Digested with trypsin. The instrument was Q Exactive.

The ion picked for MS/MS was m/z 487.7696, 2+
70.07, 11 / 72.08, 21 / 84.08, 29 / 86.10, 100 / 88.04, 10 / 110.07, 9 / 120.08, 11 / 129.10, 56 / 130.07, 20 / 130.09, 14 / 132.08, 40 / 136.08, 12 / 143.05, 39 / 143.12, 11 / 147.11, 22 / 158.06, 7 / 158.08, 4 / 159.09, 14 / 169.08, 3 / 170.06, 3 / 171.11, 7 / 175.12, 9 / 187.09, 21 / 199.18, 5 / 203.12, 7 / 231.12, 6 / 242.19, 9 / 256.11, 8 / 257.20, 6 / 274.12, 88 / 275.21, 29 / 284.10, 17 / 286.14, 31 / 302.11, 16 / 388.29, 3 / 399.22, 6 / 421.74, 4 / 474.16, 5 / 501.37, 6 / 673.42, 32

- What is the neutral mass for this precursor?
  In daltons, 973.525, from (m/z − 1.00728) × 2.

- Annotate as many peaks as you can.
  147.11 is y1; 275.21 is y2; 388.29 is y3; 501.37 is y4; 673.42 is y6; 302.11 is b2; 474.16 is b4; 129.10 is y1-H2O; 130.09 is y1-NH3; 257.20 is y2-H2O; 421.74 is y7-NH3²⁺; 284.10 is b2-H2O; 88.04 is a1; 274.12 is a2; 242.19 is int(IK); 286.14 is int(GDL); 399.22 is int(GDLI); 84.08 is immonium K-NH3; 86.10 is immonium L/I; 159.09 is immonium W

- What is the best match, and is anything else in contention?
  DWGDLIKK
Est. probability: 0.99